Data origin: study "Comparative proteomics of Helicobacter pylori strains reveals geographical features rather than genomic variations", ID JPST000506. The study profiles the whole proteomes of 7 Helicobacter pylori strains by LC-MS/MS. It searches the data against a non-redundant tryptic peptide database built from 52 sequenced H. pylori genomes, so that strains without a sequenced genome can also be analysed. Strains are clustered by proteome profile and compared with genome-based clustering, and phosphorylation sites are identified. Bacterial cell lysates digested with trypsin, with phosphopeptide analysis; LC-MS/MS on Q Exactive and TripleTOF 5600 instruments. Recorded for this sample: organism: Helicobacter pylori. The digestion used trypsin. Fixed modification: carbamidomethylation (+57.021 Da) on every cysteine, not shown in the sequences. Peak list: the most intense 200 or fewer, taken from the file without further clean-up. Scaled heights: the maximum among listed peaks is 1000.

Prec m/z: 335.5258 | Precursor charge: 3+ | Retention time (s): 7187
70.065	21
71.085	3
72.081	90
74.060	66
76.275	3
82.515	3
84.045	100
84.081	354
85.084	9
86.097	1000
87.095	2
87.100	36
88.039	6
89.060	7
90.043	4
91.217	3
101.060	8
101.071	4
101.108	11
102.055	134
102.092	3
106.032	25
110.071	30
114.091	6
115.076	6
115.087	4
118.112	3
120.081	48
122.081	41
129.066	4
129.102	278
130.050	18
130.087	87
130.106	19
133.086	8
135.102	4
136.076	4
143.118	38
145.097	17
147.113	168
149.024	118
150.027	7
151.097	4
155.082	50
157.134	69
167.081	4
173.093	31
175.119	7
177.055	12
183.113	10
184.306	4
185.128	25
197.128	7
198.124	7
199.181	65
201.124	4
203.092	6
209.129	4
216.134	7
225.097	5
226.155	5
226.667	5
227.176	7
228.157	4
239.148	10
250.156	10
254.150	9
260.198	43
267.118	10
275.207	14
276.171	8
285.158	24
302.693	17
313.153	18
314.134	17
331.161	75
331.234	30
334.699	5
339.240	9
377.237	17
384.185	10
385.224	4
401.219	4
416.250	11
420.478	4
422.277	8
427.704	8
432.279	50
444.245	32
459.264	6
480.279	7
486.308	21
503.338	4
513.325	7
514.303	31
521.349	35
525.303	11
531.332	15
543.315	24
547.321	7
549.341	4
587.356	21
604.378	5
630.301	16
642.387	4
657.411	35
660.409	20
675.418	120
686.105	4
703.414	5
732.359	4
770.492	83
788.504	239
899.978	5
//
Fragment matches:
147.11,y1
74.06,y1++
260.20,y2
331.23,y3
432.28,y4
216.13,b2
331.16,b3
444.25,b4
129.10,y1-H2O
130.09,y1-NH3
543.32,y5-H2O
198.12,b2-H2O
313.15,b3-H2O
314.13,b3-NH3
101.11,a1
416.25,a4
145.10,internal-TA-CO
155.08,internal-TA-H2O
157.13,internal-AI-CO
173.09,internal-TA
185.13,internal-AI
84.05,imm(E-H2O)
84.08,imm(K-NH3)
86.10,imm(L/I)
88.04,imm(D)
102.06,imm(E)
85.08,imm(K-NH3) 13C
87.10,imm(L/I) 13C
130.11,y1-H2O 13C
Candidates:
* KSDLETAIK	99%
Modified residues: none
Molecular formula: C43H77N11O16
Error: +0.6 ppm
Explained intensity: 64%
From protein: Peptide chain release factor 1 (prfA, P55998)
Protein's organism: Helicobacter pylori
Observed mass: 1003.556 Da
Order not shown by the fragments: K1-S2